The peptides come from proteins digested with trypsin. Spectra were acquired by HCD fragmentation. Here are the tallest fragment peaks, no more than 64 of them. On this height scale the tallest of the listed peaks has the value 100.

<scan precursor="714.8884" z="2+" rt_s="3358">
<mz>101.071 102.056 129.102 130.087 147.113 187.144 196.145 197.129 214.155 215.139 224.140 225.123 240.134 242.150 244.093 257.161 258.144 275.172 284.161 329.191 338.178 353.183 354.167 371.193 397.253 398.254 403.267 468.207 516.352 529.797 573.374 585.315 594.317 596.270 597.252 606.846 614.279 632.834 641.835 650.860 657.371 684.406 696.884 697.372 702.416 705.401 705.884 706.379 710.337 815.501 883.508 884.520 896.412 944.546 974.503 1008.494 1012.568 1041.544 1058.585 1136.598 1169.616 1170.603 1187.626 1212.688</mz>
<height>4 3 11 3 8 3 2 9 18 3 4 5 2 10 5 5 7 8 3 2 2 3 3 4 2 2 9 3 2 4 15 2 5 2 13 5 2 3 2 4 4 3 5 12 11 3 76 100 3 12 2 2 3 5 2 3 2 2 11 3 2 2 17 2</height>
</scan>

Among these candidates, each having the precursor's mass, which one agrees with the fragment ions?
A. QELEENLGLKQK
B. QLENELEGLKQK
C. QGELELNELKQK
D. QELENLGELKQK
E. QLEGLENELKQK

Select B (QLENELEGLKQK). b and y ions matched to peaks: 10 for A, 17 for B, 6 for C, 12 for D and 12 for E.

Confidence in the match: 0.99
Fragment annotation: a_1+ = 101.071, E immonium = 102.056, y_1-H2O+ = 129.102, y_1-NH3+ = 130.087, y_1+ = 147.113, a_2+ = 214.155, b_2-H2O+ = 224.140, b_2-NH3+ = 225.123, b_2+ = 242.150, internal EN = 244.093, y_2-H2O+ = 257.161, y_2-NH3+ = 258.144, y_2+ = 275.172, b_3-H2O+ = 353.183, b_3-NH3+ = 354.167, b_3+ = 371.193, y_3+ = 403.267, b_4-NH3+ = 468.207, y_4+ = 516.352, y_9++ = 529.797, y_5+ = 573.374, y_10-H2O++ = 585.315, y_10++ = 594.317, b_5-H2O+ = 596.270, b_5-NH3+ = 597.252, b_5+ = 614.279, b_11-H2O++ = 632.834, b_11++ = 641.835, y_11++ = 650.860, y_6-H2O+ = 684.406, y_6+ = 702.416, prec-H2O++ = 705.884, prec-NH3++ = 706.379, b_6-NH3+ = 710.337, y_7+ = 815.501, y_8+ = 944.546, b_9-H2O+ = 1008.494, y_9+ = 1058.585, b_10-H2O+ = 1136.598, y_10-H2O+ = 1169.616, y_10-NH3+ = 1170.603, y_10+ = 1187.626